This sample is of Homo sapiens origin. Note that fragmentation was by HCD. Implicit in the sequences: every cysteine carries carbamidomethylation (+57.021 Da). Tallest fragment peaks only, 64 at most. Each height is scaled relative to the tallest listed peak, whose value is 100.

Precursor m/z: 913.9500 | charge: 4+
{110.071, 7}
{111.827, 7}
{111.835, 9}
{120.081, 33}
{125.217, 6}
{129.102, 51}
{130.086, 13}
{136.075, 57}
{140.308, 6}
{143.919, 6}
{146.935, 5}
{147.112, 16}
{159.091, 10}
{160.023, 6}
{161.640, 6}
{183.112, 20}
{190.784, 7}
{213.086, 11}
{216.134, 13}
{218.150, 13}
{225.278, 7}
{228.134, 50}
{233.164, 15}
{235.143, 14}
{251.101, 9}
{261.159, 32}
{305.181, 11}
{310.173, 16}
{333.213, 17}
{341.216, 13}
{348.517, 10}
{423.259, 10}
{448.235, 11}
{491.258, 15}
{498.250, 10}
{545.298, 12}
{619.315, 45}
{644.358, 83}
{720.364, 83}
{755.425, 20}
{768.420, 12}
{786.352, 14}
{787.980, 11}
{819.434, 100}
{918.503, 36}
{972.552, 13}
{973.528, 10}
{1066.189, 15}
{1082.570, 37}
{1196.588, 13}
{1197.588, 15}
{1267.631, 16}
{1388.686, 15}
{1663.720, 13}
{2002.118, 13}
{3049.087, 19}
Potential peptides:
  (+43.01)-QGGGCGQFSAVPLN(+0.98)LIGLKAGRCADYVVTGAWSAK [possible, 40%]
  (+43.01)-QGGGCGQ(+0.98)FSAVPLNLIGLKAGRCADYVVTGAWSAK [unlikely, 25%]
  (+43.01)-Q(+0.98)GGGCGQFSAVPLNLIGLKAGRCADYVVTGAWSAK [unlikely, 20%]
Positional isomers that this scan does not fully resolve.
From protein: Phosphoserine aminotransferase (PSAT1, Q9Y617)
Species: Homo sapiens
Observed mass: 3651.771 Da
Fragment assignments, taking the likeliest candidate: 120.081 imm F; 129.102 y1-H2O; 130.086 y1-NH3; 136.075 imm Y; 147.112 y1; 159.091 imm W; 218.150 y2; 305.181 y3; 491.258 y4; 619.315 y6; 720.364 y7; 819.434 y8; 918.503 y9; 1196.588 y11; 1197.588 y11 iso1; 1267.631 y12